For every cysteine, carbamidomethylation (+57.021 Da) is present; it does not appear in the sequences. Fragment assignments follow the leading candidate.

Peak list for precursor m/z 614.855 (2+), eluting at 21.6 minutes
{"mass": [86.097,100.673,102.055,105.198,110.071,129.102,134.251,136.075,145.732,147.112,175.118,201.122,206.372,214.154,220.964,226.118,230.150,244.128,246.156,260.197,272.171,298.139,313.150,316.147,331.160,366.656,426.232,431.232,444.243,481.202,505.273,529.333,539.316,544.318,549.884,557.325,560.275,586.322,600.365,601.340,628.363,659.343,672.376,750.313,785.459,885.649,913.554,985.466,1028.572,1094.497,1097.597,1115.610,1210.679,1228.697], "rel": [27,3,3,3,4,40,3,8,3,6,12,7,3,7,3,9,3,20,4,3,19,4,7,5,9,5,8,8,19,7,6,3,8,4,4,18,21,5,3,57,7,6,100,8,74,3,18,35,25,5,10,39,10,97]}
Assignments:
- y1 +R, 175.12
- y2 +A, 246.16
- y4 +NA, 431.23
- y5 +I, 544.32
- y6 +G, 601.34
- y7 +A, 672.38
- y8 +L, 785.46
- y9 +K, 913.55
- y10 +D, 1028.57
- y11 +S, 1115.61
- b2 +IS, 201.12
- b3 +D, 316.15
- b4 +K, 444.24
- b5 +L, 557.33
- b6 +A, 628.36
- y11-H2O, 1097.60
- b3-H2O, 298.14
- b4-H2O, 426.23
- b5-H2O, 539.32
- a5, 529.33
- a6, 600.37
- p, 1228.70
- DK internal, 244.13
- SDK-H2O internal, 313.15
- SDK internal, 331.16
- Imm-L/I, 86.10
Proposed peptide: ISDKLAGINAAR
Certainty: near certain, 99%
Next best: nothing close
Theoretical neutral mass: 1227.6935 Da
Matched intensity: 72%
Bonds covered: 10 of 11
Observed mass: 1227.695 Da
Order taken from the database: N9-A10

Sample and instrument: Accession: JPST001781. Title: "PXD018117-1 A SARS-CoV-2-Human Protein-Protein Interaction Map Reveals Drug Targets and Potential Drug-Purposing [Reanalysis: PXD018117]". Digestion of the proteins employed trypsin. Note that the instrument was Q Exactive Plus.